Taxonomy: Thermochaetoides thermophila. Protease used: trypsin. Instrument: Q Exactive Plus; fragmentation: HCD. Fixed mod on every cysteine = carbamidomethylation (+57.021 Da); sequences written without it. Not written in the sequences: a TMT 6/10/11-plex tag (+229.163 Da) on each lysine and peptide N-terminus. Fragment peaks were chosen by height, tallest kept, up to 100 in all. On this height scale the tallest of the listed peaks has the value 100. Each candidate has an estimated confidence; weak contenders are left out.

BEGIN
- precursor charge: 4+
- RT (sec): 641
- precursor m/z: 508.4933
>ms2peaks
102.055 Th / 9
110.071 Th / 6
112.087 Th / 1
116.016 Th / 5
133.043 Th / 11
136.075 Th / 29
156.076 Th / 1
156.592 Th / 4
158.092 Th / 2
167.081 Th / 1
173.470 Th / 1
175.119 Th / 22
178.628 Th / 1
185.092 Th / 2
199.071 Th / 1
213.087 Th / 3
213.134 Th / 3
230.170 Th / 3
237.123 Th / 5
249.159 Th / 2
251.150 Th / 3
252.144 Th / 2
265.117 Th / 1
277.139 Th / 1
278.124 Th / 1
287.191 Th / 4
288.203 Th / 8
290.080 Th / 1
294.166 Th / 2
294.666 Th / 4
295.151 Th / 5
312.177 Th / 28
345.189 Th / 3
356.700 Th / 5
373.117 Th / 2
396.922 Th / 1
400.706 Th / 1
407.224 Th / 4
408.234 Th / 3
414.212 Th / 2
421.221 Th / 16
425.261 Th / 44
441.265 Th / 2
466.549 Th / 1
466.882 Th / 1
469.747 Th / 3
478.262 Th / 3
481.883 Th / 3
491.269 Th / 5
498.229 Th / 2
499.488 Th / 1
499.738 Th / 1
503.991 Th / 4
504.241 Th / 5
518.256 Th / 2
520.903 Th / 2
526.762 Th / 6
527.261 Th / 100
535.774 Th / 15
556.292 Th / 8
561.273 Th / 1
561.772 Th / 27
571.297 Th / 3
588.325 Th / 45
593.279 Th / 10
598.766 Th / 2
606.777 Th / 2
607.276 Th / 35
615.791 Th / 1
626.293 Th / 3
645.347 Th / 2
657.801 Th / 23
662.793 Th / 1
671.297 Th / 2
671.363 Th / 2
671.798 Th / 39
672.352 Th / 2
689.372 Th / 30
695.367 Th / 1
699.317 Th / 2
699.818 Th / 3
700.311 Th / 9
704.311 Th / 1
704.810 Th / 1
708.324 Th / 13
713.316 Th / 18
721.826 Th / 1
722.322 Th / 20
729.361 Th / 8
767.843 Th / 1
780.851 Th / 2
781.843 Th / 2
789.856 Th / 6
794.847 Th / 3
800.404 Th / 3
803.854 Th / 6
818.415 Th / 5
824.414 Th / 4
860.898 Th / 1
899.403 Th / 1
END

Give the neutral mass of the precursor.
Multiplying (m/z − 1.00728) by 4 gives a neutral mass of 2029.944 Da.

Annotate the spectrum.
102.06: Imm-E | 110.07: Imm-H | 112.09: Imm-R-NH3 | 133.04: Imm-C(cam) | 136.08: Imm-Y | 156.59: y2++ | 158.09: y1-NH3 | 175.12: y1 | 185.09: int(PD-CO) | 213.09: int(PD) | 213.13: y3++ | 230.17: whole tag | 237.12: int(TY-CO) | 251.15: int(LH) | 265.12: int(TY) | 287.19: b1 | 290.08: int(CE) | 294.17: y2-H2O | 294.67: y4++ | 295.15: y2-NH3 | 312.18: y2 | 345.19: y5++ | 356.70: b5++ | 373.12: int(PDC) | 400.71: y6-H2O++ | 408.23: y3-NH3 | 414.21: int(YLH) | 421.22: b6++ | 425.26: y3 | 441.27: b3 | 469.75: b7++ | 498.23: int(DREP) | 503.99: precursor-H2O++++ | 504.24: precursor-NH3++++ | 518.26: b8-H2O++ | 527.26: b8++ | 556.29: b4 | 571.30: y4-NH3 | 588.33: y4 | 598.77: b9-NH3++ | 607.28: b9++ | 662.79: b10-H2O++ | 671.36: y5-H2O | 671.80: b10++ | 672.35: y5-NH3 | 689.37: y5 | 695.37: b5-NH3 | 713.32: b11-H2O++ | 722.32: b11++ | 794.85: b12-H2O++ | 800.40: y6-H2O | 803.85: b12++ | 818.42: y6 | 824.41: b6-NH3

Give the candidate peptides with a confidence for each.
1. GPGDREPDCETYLHR 99%

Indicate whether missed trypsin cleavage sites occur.
It contains 1, located after R5.

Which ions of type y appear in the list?
y1, y2, y3, y4, y5 and y6.